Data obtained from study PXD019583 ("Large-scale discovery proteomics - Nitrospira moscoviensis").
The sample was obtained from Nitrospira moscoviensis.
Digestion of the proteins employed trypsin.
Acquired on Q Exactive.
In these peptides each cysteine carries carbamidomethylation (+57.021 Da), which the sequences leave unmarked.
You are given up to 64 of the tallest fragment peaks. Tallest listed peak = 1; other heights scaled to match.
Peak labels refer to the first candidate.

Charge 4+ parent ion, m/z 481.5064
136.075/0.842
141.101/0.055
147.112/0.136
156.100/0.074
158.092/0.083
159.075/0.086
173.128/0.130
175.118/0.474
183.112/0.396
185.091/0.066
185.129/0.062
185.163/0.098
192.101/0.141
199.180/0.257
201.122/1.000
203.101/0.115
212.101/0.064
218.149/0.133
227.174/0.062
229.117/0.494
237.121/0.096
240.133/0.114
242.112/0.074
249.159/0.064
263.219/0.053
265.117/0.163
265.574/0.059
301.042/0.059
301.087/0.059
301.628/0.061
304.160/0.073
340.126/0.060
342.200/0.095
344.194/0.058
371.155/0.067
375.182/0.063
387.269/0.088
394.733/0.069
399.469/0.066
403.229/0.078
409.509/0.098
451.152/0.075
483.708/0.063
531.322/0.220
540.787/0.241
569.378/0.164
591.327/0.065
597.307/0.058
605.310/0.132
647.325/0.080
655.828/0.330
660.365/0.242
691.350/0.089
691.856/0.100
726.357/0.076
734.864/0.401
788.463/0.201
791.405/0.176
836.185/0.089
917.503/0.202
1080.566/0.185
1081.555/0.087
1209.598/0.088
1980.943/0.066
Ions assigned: 175.118 (y1 +R), 304.160 (y2 +E), 403.229 (y3 +V), 531.322 (y4 +K), 660.365 (y5 +E), 788.463 (y6 +K), 394.733 (y6^2), 917.503 (y7 +E), 1080.566 (y8 +Y), 540.787 (y8^2), 1209.598 (y9 +E), 605.310 (y9^2), 655.828 (y10^2 +T), 691.350 (y11^2 +A), 734.864 (y12^2 +S), 791.405 (y13^2 +I), 229.117 (b2 +ID), 342.200 (b3 +I), 158.092 (y1-NH3), 647.325 (y10-NH3^2), 726.357 (y12-NH3^2), 201.122 (a2), 159.075 (int SA), 199.180 (int II-CO), 227.174 (int II), 136.075 (immonium Y), 691.856 (y11^2 M+1)
Candidates:
#1 IDIISATEYEKEKVER: very high
Modifications: none; Molecular formula: C84H139N21O30; Cleavages seen: 14 of 15; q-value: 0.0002; From protein: Transcription termination/antitermination protein NusA (nusA, A0A0K2GIS2); Location: 335-350; Precursor neutral mass: 1921.996 Da; Stretches of unproven order: I1-D2